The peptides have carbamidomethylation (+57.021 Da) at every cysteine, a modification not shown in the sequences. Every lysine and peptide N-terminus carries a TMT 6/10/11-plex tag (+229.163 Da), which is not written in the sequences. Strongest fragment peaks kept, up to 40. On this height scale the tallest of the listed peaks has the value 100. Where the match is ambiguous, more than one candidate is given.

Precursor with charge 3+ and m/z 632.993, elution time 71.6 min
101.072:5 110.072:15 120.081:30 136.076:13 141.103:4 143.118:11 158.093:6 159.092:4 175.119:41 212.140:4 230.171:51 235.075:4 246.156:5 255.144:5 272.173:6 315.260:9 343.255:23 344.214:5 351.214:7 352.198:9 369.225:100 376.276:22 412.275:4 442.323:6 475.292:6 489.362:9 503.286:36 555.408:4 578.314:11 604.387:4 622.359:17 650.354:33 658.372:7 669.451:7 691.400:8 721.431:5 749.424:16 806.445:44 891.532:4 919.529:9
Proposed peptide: LCFVGLM(ox)SM(ox)IDPPR (99%)
PTMs: oxidation on M7 and oxidation on M9; Elemental formula: C80[13C]4H138N19[15N]O23S3; Theoretical neutral mass: 1895.9510 Da; Share of listed intensity explained: 76%; Cleavages seen: 9 of 13; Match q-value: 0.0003; Precursor neutral mass: 1895.957 Da; Order taken from the database: M7-D11
Annotated peaks:
y3	369.225
cleaved tag	230.171
b5	806.445
y1	175.119
b2	503.286
b3	650.354
immonium F	120.081
b1	343.255
a3	622.359
b4	749.424
a1	315.260
y3-NH3	352.198
b6	919.529
y3-H2O	351.214
a2	475.292
y1-NH3	158.093
y2	272.173
a4	721.431
y2-NH3	255.144
a6	891.532
int. M(ox)S	235.075

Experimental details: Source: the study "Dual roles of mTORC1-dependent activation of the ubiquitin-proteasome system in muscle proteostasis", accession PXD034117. The material is from Mus musculus. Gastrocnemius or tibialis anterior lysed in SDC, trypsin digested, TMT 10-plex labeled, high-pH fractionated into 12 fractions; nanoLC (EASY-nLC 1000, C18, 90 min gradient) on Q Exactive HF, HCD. The sample: material: skeletal muscle. Digestion enzyme: trypsin. The mass spectrometer was Q Exactive HF.